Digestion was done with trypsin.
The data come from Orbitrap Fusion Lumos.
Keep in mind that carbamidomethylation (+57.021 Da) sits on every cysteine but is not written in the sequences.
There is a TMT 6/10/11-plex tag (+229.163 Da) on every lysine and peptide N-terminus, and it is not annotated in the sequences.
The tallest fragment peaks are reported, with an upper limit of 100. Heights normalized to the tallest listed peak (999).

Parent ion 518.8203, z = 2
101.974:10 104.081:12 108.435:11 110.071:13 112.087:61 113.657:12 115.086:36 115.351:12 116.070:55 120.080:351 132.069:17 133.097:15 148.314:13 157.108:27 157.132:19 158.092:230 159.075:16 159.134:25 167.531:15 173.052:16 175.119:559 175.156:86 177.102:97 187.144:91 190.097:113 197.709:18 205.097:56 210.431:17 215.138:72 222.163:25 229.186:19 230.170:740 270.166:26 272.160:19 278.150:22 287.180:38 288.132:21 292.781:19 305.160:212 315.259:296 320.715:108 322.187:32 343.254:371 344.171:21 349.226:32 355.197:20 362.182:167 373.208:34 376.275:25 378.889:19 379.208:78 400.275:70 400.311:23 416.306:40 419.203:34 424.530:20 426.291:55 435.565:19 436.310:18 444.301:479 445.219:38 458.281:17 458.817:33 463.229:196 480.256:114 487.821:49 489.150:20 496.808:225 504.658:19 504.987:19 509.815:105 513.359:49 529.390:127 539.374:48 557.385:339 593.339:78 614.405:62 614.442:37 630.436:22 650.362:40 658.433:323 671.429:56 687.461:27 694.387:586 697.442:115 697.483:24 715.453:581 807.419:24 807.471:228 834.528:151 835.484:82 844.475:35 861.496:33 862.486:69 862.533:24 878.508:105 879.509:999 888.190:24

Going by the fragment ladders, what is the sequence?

Neutral precursor mass: 1035.626 Da, from m/z 518.8203 at charge 2+.

Stepping through the y ions from the C-terminus, beginning from water plus a proton (19.018):
y1 175.119: +156.101 = R
y2 322.187: +147.068 = F
y3 379.208: +57.021 = G
y4 480.256: +101.048 = T
y5 593.339: +113.083 = L/I
y6 694.387: +101.048 = T
Step from the last y ion to MH+: 342.25 = L/I with the terminal +229.16

b fragments, read from the N-terminus, starting with one proton (1.007):
b1 343.254: +342.247 = L/I with the terminal +229.16
b2 444.301: +101.047 = T
b3 557.385: +113.084 = L/I
b4 658.433: +101.048 = T
b5 715.453: +57.020 = G
Subtracting water and the last b ion from MH+: 303.17 = a gap, perhaps F + R

ITITGFR matches; calculated mass 1035.628 Da. Caveat: nothing in these steps tells L from I.

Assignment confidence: 99%
Peaks accounted for: {"y1": 175.119, "y2": 322.187, "y3": 379.208, "y4": 480.256, "y5": 593.339, "y6": 694.387, "b1": 343.254, "b2": 444.301, "b3": 557.385, "b4": 658.433, "b5": 715.453, "y1-18": 157.108, "y1-17": 158.092, "y2-17": 305.160, "y3-17": 362.182, "y4-17": 463.229, "b2-18": 426.291, "b3-18": 539.374, "b5-18": 697.442, "a1": 315.259, "a2": 416.306, "a3": 529.390, "a4": 630.436, "a5": 687.461, "prec-18(2+)": 509.815, "internal TG": 159.075, "internal GF-28": 177.102, "internal TI-28": 187.144, "internal GF": 205.097, "internal TI": 215.138, "internal ITG": 272.160, "internal TITG": 373.208, "imm. R-17": 112.087, "imm. F": 120.080, "whole tag": 230.170}